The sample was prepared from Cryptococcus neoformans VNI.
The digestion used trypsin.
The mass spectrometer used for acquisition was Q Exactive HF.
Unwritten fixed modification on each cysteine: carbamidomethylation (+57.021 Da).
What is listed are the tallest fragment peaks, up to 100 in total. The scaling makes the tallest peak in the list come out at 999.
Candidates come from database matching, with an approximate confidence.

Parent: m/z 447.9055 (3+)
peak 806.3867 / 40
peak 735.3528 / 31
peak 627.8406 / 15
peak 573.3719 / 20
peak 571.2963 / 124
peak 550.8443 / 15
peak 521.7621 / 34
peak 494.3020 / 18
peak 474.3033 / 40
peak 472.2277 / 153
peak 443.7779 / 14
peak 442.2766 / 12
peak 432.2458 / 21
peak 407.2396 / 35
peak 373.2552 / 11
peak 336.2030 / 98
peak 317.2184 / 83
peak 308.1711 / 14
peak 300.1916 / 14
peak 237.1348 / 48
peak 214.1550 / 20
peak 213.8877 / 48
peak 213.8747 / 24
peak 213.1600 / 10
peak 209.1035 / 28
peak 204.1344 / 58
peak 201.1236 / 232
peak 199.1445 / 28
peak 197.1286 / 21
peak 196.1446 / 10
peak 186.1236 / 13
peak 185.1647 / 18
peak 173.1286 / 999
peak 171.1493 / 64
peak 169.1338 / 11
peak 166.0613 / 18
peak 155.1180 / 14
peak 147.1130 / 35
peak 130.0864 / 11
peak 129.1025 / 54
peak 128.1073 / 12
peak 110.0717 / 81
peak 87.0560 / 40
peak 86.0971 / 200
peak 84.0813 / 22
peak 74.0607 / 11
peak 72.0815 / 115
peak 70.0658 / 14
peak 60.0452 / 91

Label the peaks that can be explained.
147.1130 is y1 +K; 74.0607 is y1(2+); 204.1344 is y2 +G; 317.2184 is y3 +L; 432.2458 is y4 +D; 735.3528 is y7 +STD; 806.3867 is y8 +A; 472.2277 is y9(2+) +H; 521.7621 is y10(2+) +V; 571.2963 is y11(2+) +V; 627.8406 is y12(2+) +L; 201.1236 is b2 +SL; 300.1916 is b3 +V; 129.1025 is y1-H2O; 130.0864 is y1-NH3; 186.1236 is y2-H2O; 60.0452 is a1; 173.1286 is a2; 171.1493 is int(VV-CO); 185.1647 is int(LV-CO); 199.1445 is int(VV); 209.1035 is int(HA); 213.1600 is int(LV); 237.1348 is int(VH); 308.1711 is int(VHA); 336.2030 is int(VVH); 407.2396 is int(VVHA); 72.0815 is immonium V; 84.0813 is immonium K-NH3; 86.0971 is immonium L/I; 110.0717 is immonium H

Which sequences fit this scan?
1. SLVVHASTDDLGK (secure)

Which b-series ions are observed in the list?
b2 and b3.

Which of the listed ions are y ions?
y1, y2, y3, y4, y7, y8, y9, y10, y11 and y12.

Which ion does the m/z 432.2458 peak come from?
The annotation at m/z 432.2458 is y4, which stands for the last 4 residues (DLGK), charge 1+.